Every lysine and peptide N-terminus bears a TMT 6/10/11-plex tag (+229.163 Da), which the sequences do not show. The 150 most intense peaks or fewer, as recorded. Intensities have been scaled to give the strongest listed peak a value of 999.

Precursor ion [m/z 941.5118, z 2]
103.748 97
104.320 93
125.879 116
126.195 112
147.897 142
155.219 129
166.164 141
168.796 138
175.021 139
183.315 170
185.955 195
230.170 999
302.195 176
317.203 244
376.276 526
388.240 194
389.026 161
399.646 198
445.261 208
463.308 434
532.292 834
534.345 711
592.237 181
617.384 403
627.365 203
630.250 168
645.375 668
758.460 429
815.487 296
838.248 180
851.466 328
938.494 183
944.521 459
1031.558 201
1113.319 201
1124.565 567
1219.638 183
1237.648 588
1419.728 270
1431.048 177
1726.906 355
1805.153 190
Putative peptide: SAGSILGESSTEASK (confidence 99%)
Modified residues: only the fixed ones | Calculated mass: 1881.0097 Da | Error: -0.3 ppm | Intensity explained: 72% | Protein match: Transcription factor RelB (RELB, A0A8C0S9K6) | Position in protein: 146-160 | Taxon: Canis lupus
Fragment matches:
230.170	intact tag
317.203	b1
376.276	y1
388.240	b2
445.261	b3
463.308	y2
532.292	b4
534.345	y3
617.384	a5
627.365	b5-H2O
645.375	b5
758.460	b6
815.487	b7
851.466	y6
938.494	y7
944.521	b8
1031.558	b9
1124.565	y9
1219.638	b11
1237.648	y10
1419.728	b13

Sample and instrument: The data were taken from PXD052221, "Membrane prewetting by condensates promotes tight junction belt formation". Sampled organism(s): Canis lupus familiaris. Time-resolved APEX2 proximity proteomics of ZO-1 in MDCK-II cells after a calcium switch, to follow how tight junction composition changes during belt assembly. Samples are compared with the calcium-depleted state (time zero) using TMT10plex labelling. Sample conditions: strain: MDCK-II. The protease here was trypsin. The instrument used was Orbitrap Fusion Lumos.